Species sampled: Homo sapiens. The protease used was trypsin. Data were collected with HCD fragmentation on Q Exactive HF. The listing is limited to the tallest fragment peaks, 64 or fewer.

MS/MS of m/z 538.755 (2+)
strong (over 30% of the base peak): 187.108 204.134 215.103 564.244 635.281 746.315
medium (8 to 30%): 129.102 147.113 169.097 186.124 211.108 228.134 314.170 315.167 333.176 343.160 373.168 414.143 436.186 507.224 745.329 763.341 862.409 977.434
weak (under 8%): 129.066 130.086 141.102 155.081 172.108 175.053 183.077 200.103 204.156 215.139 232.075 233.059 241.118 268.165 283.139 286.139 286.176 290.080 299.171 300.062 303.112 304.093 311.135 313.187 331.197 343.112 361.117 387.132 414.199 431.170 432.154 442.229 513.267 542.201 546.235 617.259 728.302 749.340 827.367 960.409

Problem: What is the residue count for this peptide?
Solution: Its length is 11 residues.

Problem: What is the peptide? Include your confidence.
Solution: VDVQAGACEGK, 99%

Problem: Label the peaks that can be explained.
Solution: y1+ +K = 147.113; y2+ +G = 204.134; y3+ +E = 333.176; y4+ +C = 436.186; y5+ +A = 507.224; y6+ +G = 564.244; y7+ +A = 635.281; y8+ +Q = 763.341; y9+ +V = 862.409; y10+ +D = 977.434; b2+ +VD = 215.103; b3+ +V = 314.170; b4+ +Q = 442.229; b5+ +A = 513.267; y1-H2O+ = 129.102; y1-NH3+ = 130.086; y2-H2O+ = 186.124; y3-H2O+ = 315.167; y6-H2O+ = 546.235; y8-H2O+ = 745.329; y8-NH3+ = 746.315; y8-H2O++ = 373.168; y10-NH3+ = 960.409; a2+ = 187.108; a3+ = 286.176; internal AG = 129.066; internal QA-CO = 172.108; internal AC = 175.053; internal QA = 200.103; internal VQ = 228.134; internal GAC = 232.075; internal CE = 233.059; internal CEG = 290.080; internal VQA = 299.171; internal AGAC = 303.112; internal ACE = 304.093; internal DVQ = 343.160; internal GACE = 361.117; internal DVQA = 414.199

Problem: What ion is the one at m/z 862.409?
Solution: m/z 862.409: y9+, the last 9 residues (VQAGACEGK), charge 1+.

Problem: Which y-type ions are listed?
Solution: y1, y2, y3, y4, y5, y6, y7, y8, y9 and y10.

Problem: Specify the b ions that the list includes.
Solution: b2, b3, b4 and b5.

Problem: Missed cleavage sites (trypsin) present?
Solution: No missed cleavages.